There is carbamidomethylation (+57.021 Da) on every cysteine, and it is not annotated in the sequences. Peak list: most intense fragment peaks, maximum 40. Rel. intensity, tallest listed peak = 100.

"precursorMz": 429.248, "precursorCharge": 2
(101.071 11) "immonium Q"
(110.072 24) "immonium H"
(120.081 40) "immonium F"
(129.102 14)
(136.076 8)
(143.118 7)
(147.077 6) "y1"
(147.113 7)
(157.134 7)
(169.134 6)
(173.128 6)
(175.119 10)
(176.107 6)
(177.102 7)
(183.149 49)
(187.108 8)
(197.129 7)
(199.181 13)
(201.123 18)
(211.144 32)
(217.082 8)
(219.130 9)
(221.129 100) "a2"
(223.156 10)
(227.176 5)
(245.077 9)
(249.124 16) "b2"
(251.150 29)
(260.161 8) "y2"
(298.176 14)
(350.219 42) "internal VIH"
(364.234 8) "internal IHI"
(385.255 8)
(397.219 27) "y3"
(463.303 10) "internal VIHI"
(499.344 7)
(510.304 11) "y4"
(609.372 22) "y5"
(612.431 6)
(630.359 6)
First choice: TFVIHIQ - 98%
Theoretical neutral mass: 856.4807 Da | Explained intensity: 51% | Bond coverage: 5 of 6 | From protein: DNA-directed RNA polymerases I, II, and III subunit RPABC1 (RPB5, P20434) | Taxon: Saccharomyces cerevisiae | Specificity: one end was not made by the enzyme

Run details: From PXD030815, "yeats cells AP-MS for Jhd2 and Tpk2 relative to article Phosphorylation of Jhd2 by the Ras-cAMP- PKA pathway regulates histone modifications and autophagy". Biological source: Saccharomyces cerevisiae. Peptides were generated by digestion with trypsin. The peptide ions were fragmented by HCD; the mass spectrometer was Q Exactive HF.